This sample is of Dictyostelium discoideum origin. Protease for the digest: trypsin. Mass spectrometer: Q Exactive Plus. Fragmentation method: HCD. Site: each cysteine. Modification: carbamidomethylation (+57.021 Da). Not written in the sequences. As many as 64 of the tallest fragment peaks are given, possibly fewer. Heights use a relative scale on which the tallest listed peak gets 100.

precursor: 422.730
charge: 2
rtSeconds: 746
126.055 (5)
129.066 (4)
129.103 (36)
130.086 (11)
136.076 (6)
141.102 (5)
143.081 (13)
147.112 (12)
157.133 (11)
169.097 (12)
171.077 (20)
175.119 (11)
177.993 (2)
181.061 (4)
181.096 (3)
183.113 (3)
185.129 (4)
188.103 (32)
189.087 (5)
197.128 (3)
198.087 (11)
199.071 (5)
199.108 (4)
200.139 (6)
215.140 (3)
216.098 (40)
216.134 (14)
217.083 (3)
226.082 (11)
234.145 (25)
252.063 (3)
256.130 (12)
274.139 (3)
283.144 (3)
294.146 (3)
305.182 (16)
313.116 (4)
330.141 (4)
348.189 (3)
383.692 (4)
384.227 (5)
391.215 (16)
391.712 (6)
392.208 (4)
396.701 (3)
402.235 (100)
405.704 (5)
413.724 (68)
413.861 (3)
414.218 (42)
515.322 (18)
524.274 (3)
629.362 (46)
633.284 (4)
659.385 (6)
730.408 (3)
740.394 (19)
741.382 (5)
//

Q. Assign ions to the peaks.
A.
147.11: y_1
234.15: y_2
305.18: y_3
402.24: y_4
515.32: y_5
629.36: y_6
730.41: y_7
216.10: b_2
330.14: b_3
129.10: y_1-18
130.09: y_1-17
216.13: y_2-18
384.23: y_4-18
198.09: b_2-18
199.07: b_2-17
313.12: b_3-17
188.10: a_2
413.72: parent-18(2+)
414.22: parent-17(2+)
141.10: internal PA-28
169.10: internal PA
256.13: internal PAS

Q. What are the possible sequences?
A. NTNIPASK
Probability correct: 99%

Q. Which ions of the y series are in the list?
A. y1, y2, y3, y4, y5, y6 and y7.

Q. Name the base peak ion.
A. The signal at m/z 402.235 is annotated y_4: the last 4 residues (PASK), charge 1+.

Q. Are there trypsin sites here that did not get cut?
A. No.